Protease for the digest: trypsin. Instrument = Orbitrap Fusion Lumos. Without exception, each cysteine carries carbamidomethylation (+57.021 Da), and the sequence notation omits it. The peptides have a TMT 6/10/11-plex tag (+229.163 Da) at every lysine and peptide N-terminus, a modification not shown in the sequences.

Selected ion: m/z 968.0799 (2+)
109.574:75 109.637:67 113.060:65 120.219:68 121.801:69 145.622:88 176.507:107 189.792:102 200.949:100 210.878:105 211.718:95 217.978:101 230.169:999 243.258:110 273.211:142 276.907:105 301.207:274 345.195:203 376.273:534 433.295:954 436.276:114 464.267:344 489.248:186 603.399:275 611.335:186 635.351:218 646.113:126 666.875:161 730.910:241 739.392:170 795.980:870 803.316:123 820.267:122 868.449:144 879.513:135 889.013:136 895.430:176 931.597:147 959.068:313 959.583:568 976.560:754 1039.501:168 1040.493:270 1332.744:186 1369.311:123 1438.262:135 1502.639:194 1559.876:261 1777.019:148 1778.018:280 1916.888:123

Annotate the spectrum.
mz,ion
230.169,cleaved tag
345.195,b1
376.273,y1
489.248,b3
603.399,y3
666.875,b8^2+
730.910,b9^2+
795.980,y10^2+
879.513,y5
931.597,a5
959.068,p-H2O^2+
959.583,b5
976.560,y6
1332.744,b8
1559.876,b10

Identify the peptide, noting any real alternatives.
DSGLKPFEQVK
How sure: near certain

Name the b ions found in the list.
b1, b3, b5, b8, b9 and b10.

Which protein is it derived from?
Long-chain-fatty-acid--CoA ligase (ACSL1, A0ABI7X0R7), residues 670 to 680.